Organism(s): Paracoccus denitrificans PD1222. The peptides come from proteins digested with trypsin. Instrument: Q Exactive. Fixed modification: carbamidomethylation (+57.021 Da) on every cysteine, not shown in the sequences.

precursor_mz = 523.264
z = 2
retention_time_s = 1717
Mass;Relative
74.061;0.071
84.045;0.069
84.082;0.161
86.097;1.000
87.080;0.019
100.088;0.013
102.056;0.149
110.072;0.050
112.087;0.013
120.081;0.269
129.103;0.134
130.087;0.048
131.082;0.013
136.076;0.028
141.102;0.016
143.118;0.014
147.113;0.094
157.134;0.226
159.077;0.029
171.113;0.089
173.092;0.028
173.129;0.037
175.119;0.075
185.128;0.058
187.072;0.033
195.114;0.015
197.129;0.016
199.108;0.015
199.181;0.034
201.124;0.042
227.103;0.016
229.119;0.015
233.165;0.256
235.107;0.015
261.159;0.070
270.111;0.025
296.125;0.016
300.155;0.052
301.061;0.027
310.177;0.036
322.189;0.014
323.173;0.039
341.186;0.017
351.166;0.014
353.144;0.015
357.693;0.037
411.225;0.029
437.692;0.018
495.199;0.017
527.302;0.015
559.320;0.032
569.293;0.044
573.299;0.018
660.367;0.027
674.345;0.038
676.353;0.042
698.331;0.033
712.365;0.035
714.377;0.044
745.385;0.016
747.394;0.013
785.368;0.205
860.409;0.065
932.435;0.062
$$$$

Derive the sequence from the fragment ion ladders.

A precursor at m/z 523.264 with charge 2+ means a neutral mass of 1044.513 Da.

y-ion series, C-terminus onward, starting at 19.018 (water plus a proton):
y1 147.113: +128.095 = K
y2 310.177: +163.064 = Y
y3 411.225: +101.048 = T
y5 569.293: +158.068 = maybe A + S, or G + T; order not shown
y6 698.331: +129.038 = E
y7 785.368: +87.037 = S
y8 932.435: +147.067 = F
What is left from the last y ion to MH+: 113.09 = L/I

The steps fix LFSE<158.068>TYK, where a mass stands for residues that they leave open. Any L could be I.

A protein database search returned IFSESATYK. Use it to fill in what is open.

158.068 Da is SA, whose residues add up to 158.069.
Whole peptide: calculated 1044.513 Da, measured 1044.513.

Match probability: 0.99
Peaks accounted for:
- 74.061: T immonium
- 84.045: E-H2O immonium
- 84.082: K-NH3 immonium
- 86.097: L/I immonium
- 102.056: E immonium
- 120.081: F immonium
- 129.103: y1-H2O
- 130.087: y1-NH3
- 131.082: internal SA-CO
- 136.076: Y immonium
- 147.113: y1
- 159.077: internal SA
- 173.092: internal AT
- 233.165: a2
- 235.107: internal FS
- 261.159: b2
- 310.177: y2
- 411.225: y3
- 569.293: y5
- 698.331: y6
- 785.368: y7
- 932.435: y8